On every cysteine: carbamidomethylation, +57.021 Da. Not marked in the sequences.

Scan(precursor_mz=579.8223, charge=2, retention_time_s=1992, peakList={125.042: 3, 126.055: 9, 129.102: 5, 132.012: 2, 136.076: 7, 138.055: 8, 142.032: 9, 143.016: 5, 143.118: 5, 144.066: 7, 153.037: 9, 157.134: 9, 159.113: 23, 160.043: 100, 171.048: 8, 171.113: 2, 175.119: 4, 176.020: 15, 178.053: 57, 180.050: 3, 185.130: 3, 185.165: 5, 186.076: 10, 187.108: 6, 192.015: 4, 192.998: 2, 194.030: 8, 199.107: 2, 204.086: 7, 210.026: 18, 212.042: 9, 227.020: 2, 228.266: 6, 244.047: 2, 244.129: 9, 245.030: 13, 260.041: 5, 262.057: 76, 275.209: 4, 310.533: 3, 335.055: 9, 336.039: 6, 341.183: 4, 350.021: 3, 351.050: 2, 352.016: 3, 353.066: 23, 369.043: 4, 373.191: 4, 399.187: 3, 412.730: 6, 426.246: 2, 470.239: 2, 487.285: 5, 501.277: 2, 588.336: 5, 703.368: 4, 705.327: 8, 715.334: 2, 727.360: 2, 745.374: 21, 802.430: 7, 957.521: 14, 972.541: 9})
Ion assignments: 275.209 (y(2) +KK); 487.285 (y(4) +PD); 588.336 (y(5) +T); 703.368 (y(6) +D); 802.430 (y(7) +V); 972.541 (y(9) +GI); 187.108 (b(2) +SV); 244.129 (b(3) +G); 129.102 (y(1)-H2O); 159.113 (a(2))
Assignment: SVGIVDTPDKK - 90%
Formula: C50H87N13O18 | Precursor mass error: +0.7 ppm | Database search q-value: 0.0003

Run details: This one is from Temnothorax nylanderi. The study asks how the cestode Anomotaenia brevis changes its ant intermediate host Temnothorax nylanderi, which lives longer and changes behaviour and colour when infected. Haemolymph proteomes of infected ants and uninfected ants were compared to find parasite-secreted proteins and shifts in host proteins. Digestion enzyme: trypsin. MS/MS on Q Exactive HF, fragmentation by HCD.